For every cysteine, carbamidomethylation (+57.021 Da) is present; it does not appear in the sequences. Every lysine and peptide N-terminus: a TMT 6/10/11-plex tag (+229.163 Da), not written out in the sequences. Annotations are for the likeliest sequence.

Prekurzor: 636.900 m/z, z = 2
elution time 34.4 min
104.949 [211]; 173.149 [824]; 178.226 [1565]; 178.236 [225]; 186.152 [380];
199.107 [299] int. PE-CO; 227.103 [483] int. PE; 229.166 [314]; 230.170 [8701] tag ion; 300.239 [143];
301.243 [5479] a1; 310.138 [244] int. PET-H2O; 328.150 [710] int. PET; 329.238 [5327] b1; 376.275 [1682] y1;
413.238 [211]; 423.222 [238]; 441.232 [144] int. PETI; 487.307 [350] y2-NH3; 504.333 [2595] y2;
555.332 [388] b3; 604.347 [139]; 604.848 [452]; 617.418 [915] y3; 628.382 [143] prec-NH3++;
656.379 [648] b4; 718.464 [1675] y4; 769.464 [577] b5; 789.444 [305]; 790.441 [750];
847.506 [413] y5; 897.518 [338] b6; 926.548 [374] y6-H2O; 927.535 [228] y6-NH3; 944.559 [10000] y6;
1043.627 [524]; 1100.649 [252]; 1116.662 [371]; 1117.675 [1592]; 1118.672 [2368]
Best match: VPETIQK
Confidence in the match: 0.99
Other candidates: none found
Calculated monoisotopic mass: 1271.7855 Da
Intensity explained: 79%
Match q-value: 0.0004
Neutral mass: 1271.785 Da
Residues whose order the peaks leave open: none

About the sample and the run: The sample was taken from Rattus norvegicus. Thermal proteome profiling is applied to tissues from animals dosed with the histone deacetylase inhibitor panobinostat, and to whole blood, to map proteome-wide thermal stability and organ-specific target and off-target engagement. Samples heated across a temperature range are multiplexed with TMT10 labels, so each run holds several temperature points. Digest: trypsin. MS2 spectra: HCD, acquired on Q Exactive.